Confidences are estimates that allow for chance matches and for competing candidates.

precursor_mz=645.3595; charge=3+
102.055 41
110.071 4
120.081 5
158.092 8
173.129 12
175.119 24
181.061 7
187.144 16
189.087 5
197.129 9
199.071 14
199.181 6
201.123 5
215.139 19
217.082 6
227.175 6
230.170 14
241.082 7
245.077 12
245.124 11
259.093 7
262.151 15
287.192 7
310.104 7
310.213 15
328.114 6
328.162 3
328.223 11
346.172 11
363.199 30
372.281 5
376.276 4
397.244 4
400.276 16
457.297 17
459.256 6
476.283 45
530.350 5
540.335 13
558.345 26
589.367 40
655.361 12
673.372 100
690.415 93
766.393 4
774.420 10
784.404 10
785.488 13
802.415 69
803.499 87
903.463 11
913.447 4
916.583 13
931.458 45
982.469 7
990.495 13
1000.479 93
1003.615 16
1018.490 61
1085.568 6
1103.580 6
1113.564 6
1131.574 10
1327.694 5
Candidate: (+229.16)-GLGTDEESILTLLTSR
Match probability: 99%
Modified residues: a TMT 6/10/11-plex tag on the N-terminus | Molecular formula: C80[13C]4H145N20[15N]O30 | Monoisotopic mass: 1933.0571 Da | Precursor error: -0.2 ppm | Matched intensity: 95% | Backbone bonds with an ion: 15 of 15 | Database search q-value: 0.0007 | From protein: Annexin A5 (ANXA5, P08758) | Residues: 30-45 | Precursor neutral mass: 1933.057 Da | Order not shown by the fragments: none
Labelled peaks:
673.372: b5
1000.479: b8-H2O
690.415: y6
803.499: y7
802.415: b6
1018.490: b8
476.283: y4
931.458: b7
102.055: E immonium
589.367: y5
363.199: y3
558.345: b4
175.119: y1
215.139: internal-LT
457.297: b3
400.276: b2
1003.615: y9
187.144: internal-LT-CO
262.151: y2
310.213: internal-ILT-H2O
199.071: internal-TD-H2O
230.170: whole tag
785.488: y7-H2O
540.335: b4-H2O
990.495: a8
916.583: y8
173.129: internal-SI-CO
245.077: internal-DE
655.361: b5-H2O
346.172: y3-NH3
245.124: y2-NH3
328.223: internal-ILT
903.463: a7
784.404: b6-H2O
1131.574: b9
774.420: a6
197.129: internal-LT-H2O
158.092: y1-NH3
287.192: b1
241.082: internal-EE-H2O
259.093: internal-EE
1113.564: b9-H2O
459.256: y4-NH3
217.082: internal-TD
199.181: internal-IL-CO
1103.580: a9
227.175: internal-IL
372.281: a2
201.123: internal-SI
530.350: a4
189.087: internal-TS
1327.694: b11-H2O
913.447: b7-H2O

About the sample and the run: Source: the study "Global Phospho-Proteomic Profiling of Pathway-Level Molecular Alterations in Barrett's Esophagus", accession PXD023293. The biological material was derived from Homo sapiens. Experimental condition: material: esophageal biopsy; multiplexed: Barrett's esophagus, paired adjacent normal and non-Barrett's control biopsies. Enzymatic digestion was performed using trypsin. Recorded on Q Exactive HF-X. Charge deconvolution was applied to those fragments whose charge was readable.